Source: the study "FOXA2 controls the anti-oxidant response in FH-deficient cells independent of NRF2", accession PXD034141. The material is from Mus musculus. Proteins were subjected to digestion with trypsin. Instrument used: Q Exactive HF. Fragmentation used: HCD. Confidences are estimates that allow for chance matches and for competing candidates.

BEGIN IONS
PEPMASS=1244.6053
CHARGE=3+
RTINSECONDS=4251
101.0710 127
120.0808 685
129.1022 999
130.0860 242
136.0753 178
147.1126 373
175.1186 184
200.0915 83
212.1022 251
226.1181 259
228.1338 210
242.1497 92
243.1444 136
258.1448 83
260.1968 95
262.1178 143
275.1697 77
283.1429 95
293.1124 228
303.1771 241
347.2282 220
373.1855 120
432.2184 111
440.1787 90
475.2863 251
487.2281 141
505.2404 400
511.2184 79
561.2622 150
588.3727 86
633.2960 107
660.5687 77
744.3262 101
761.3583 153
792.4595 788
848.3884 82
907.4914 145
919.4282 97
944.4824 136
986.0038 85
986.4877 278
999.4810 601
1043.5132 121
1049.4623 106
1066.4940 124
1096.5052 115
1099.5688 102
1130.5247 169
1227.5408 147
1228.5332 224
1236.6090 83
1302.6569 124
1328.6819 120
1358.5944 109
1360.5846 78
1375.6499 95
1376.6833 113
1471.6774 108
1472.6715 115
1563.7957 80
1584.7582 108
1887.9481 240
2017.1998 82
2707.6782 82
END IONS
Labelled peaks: 147.1126 y1 +K; 260.1968 y2 +L; 347.2282 y3 +S; 475.2863 y4 +Q; 588.3727 y5 +I; 792.4595 y7 +GF; 262.1178 b2 +FN; 505.2404 b4 +KD; 633.2960 b5 +Q; 761.3583 b6 +Q; 848.3884 b7 +S; 919.4282 b8 +A; 1066.4940 b9 +F; 1358.5944 b11 +YE; 1471.6774 b12 +I; 1584.7582 b13 +L; 129.1022 y1-H2O; 130.0860 y1-NH3; 373.1855 b3-NH3; 487.2281 b4-H2O; 744.3262 b6-NH3; 1049.4623 b9-NH3; 212.1022 internal PN; 228.1338 internal LN; 242.1497 internal IQ; 243.1444 internal NK; 293.1124 internal YE; 440.1787 internal FYE; 511.2184 internal AFYE; 101.0710 immonium Q; 120.0808 immonium F; 136.0753 immonium Y; 1472.6715 b12 isotope
Best match: FNKDQQSAFYEILNM[+15.9949]PNLNEEQRNGFIQSLK [98%]
Monoisotopic mass: 3730.8050 Da; Explained intensity: 61%; Bond coverage: 16 of 30; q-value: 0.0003; Measured neutral mass: 3730.794 Da; Residues the ladder does not order: F1-N2, K3-D4, Y10-E11, N14-N24, G25-F26